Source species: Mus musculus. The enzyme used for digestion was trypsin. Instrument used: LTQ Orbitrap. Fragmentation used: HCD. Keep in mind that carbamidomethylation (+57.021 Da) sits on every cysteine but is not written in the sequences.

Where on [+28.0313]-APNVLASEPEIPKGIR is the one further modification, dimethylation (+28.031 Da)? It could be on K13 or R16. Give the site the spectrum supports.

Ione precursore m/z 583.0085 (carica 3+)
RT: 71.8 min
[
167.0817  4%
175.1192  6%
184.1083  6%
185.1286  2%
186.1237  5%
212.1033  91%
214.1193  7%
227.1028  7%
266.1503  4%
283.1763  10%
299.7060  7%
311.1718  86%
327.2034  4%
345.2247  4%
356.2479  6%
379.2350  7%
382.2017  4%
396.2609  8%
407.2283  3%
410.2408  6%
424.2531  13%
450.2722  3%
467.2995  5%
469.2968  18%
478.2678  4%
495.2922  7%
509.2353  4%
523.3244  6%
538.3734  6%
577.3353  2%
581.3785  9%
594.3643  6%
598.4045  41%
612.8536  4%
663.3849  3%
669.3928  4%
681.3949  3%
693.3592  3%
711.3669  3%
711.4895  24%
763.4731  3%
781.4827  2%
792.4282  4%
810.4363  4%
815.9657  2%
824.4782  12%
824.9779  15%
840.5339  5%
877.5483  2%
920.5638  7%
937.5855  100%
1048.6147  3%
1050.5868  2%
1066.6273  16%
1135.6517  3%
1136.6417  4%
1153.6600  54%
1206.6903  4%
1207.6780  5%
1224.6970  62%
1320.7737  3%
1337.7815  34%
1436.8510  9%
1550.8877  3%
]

site: K13 | peptide: [+28.0313]-APNVLASEPEIPK[+28.0313]GIR. K13 fits y1 at 175.1192 and y3 at 345.2247; the alternative, R16, fails to.

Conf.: good
Marked peaks: y1 175.1192, PN-CO internal 184.1083, LA internal 185.1286, NV-CO internal 186.1237, PN internal 212.1033, NV internal 214.1193, EP internal 227.1028, a3 283.1763, y5++ 299.7060, b3 311.1718, NVL internal 327.2034, y3 345.2247, y6++ 356.2479, b4 410.2408, PNVL internal 424.2531, y8++ 469.2968, PNVLA internal 495.2922, b5 523.3244, y10++ 577.3353, y5-NH3 581.3785, b6 594.3643, y5 598.4045, y11++ 612.8536, b7-H2O 663.3849, y12++ 669.3928, b7 681.3949, y6 711.4895, b8-H2O 792.4282, b8 810.4363, y15-NH3++ 815.9657, y15++ 824.4782, y15++ isotope 824.9779, y7 840.5339, y8-NH3 920.5638, y8 937.5855, y9-H2O 1048.6147, y9 1066.6273, y10-H2O 1135.6517, y10-NH3 1136.6417, y10 1153.6600, y11-H2O 1206.6903, y11-NH3 1207.6780, y11 1224.6970, y12 1337.7815, y13 1436.8510, y14 1550.8877